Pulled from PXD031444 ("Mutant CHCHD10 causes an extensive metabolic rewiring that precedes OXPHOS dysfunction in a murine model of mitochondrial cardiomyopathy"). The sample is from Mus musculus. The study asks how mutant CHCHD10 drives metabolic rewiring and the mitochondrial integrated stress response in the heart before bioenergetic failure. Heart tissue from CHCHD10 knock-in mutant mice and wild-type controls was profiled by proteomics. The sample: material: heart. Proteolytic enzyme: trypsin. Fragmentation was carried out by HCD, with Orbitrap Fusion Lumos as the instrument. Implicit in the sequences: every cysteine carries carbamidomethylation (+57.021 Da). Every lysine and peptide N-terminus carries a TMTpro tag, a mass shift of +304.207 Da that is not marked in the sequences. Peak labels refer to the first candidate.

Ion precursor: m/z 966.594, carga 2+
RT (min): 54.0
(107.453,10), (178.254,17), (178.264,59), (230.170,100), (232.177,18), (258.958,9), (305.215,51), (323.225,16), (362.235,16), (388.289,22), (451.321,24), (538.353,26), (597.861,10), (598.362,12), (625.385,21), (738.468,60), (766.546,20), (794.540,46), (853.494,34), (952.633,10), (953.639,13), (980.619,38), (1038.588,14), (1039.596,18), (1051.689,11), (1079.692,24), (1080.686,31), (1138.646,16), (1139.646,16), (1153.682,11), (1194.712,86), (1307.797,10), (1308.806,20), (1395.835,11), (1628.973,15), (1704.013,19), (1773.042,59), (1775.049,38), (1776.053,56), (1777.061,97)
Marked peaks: 451.321 [y1 +K] | 538.353 [y2 +S] | 625.385 [y3 +S] | 738.468 [y4 +L] | 853.494 [y5 +D] | 1138.646 [y7 +WV] | 362.235 [b1 +G] | 794.540 [b2 +K] | 980.619 [b3 +W] | 1079.692 [b4 +V] | 1194.712 [b5 +D] | 597.861 [b5(2+)] | 1307.797 [b6 +L] | 766.546 [a2] | 1051.689 [a4] | 305.215 [tag ion] | 598.362 [b5(2+)+i] | 1080.686 [b4+i] | 1139.646 [y7+i]
Possible peptides:
1) GKWVDLSSK (0.99)
PTMs: only the fixed ones; Chemical formula: C70[13C]21H149N15[15N]6O23; Intensity explained: 47%; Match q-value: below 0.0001; Neutral mass: 1931.173 Da; Order not fixed by the main ion series: none